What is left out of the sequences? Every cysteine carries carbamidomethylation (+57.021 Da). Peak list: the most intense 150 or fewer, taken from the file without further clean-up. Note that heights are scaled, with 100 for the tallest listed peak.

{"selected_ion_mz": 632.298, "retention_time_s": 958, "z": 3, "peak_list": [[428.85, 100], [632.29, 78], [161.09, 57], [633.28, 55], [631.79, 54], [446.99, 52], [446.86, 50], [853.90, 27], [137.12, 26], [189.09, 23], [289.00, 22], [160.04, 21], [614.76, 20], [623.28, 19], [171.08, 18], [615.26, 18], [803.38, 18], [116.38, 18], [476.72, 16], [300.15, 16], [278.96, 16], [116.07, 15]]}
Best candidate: TSTTAEK[+8.0142]TDEEEK[+8.0142]EDR[+10.0083]
Probability correct: 0.80
Lower-ranked matches: nothing close
Precursor neutral mass: 1893.872 Da
Fragment annotation: 300.15 is y2 | 476.72 is y7++ | 803.38 is y13++ | 853.90 is y14++ | 189.09 is b2 | 171.08 is b2-H2O | 161.09 is a2

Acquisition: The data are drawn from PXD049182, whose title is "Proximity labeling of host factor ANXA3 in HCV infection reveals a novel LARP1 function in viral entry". Recorded for this sample: organism: Homo sapiens; hepatitis C virus; strain: Huh7.5; material: cell lysate streptavidin pull-down; extract: biotinylated proteins, streptavidin enrichment, in-gel trypsin digest. The digesting enzyme was trypsin. The spectra come from Q Exactive, and fragmentation was by HCD.